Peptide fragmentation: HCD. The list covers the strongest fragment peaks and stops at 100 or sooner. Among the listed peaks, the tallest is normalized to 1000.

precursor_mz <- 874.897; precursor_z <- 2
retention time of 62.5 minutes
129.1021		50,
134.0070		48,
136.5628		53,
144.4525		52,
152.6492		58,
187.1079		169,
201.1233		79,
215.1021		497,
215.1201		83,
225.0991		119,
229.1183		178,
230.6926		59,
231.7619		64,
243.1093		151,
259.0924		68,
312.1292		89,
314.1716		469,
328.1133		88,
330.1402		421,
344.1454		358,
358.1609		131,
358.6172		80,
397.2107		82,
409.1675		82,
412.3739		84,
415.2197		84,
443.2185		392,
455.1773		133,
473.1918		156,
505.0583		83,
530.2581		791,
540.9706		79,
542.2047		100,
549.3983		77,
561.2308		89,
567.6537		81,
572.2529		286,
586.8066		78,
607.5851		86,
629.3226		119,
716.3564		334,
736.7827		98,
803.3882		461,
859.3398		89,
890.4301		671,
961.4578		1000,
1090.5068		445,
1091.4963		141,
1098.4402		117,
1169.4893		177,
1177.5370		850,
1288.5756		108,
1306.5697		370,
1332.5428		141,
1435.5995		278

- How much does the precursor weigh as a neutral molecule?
  1747.779 Da, the result of (m/z minus 1.00728) times 2.

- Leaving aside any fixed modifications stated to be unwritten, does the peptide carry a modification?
  No, none.

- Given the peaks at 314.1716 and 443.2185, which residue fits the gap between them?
  With a residue mass of 129.0426, glutamate (E) matches the gap of 129.0469.

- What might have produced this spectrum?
  VDVEESEASSSVSISHS
Estimated confidence: high, 99%
Competing matches: none in contention

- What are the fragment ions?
  y2 (243.1093), y3 (330.1402), y5 (530.2581), y6 (629.3226), y7 (716.3564), y8 (803.3882), y9 (890.4301), y10 (961.4578), y11 (1090.5068), y12 (1177.5370), y14 (1435.5995), b2 (215.1021), b3 (314.1716), b4 (443.2185), b5 (572.2529), b13 (1306.5697), y2-H2O (225.0991), y3-H2O (312.1292), b13-H2O (1288.5756), a2 (187.1079), a4 (415.2197), internal-SI (201.1233), internal-VE (229.1183), internal-EE (259.0924), internal-DVE (344.1454), internal-VEE (358.1609), internal-DVEE (473.1918)

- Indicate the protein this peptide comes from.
  Lamin-B1 (LMNB1, P20700), residues 419 to 435.

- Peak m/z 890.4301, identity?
  m/z 890.4301 is y9: the last 9 residues (SSSVSISHS), charge 1+.